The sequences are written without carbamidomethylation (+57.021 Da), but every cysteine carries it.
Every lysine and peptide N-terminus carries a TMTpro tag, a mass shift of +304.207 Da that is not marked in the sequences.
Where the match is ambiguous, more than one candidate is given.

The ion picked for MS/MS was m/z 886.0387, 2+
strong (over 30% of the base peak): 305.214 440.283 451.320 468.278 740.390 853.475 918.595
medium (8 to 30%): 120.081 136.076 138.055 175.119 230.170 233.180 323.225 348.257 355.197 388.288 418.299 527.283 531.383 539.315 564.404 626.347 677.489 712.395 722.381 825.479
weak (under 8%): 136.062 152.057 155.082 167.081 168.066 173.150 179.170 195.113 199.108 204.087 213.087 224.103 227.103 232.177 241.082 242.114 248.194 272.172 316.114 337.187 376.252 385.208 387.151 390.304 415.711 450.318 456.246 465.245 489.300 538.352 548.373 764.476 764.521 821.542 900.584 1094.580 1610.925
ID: YASNLPGSLLK
Match confidence: 99%
Alternatives: none
Modified residues: only the fixed ones
Calculated monoisotopic mass: 1770.0537 Da
Precursor error: +5.2 ppm
Share of listed intensity explained: 64%
Protein match: Lysine-specific demethylase 2B (Kdm2b, Q6P1G2)
Precursor neutral mass: 1770.063 Da
Interpreted peaks: y1 451.320, b4 740.390, b1 468.278, y6 918.595, whole tag 305.214, b5 853.475, a1 440.283, b2 539.315, y2 564.404, b3 626.347, a5 825.479, Y immonium 136.076, b4-18 722.381, a4 712.395, y3 677.489, int. LPGS 355.197, y5 821.542, int. PG 155.082, int. PGS 242.114, int. PGS-18 224.103, y4 764.521, b8 1094.580, y6-18 900.584

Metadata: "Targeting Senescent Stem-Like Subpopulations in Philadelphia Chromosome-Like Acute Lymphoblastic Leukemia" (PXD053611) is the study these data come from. This sample is of Mus musculus origin. Sample details: run type: fraction series; material: leukemia cells from xenograft; health: CRLF2-rearranged Ph-like B-cell acute lymphoblastic leukemia; treatment: ruxolitinib in vivo; extract: TiO2 phosphopeptide enrichment; mixed channels: ruxolitinib 0, 3, 7, 28, 56 days in two xenograft models; fraction: 18. The sample was digested using trypsin. These are HCD spectra acquired on Q Exactive HF.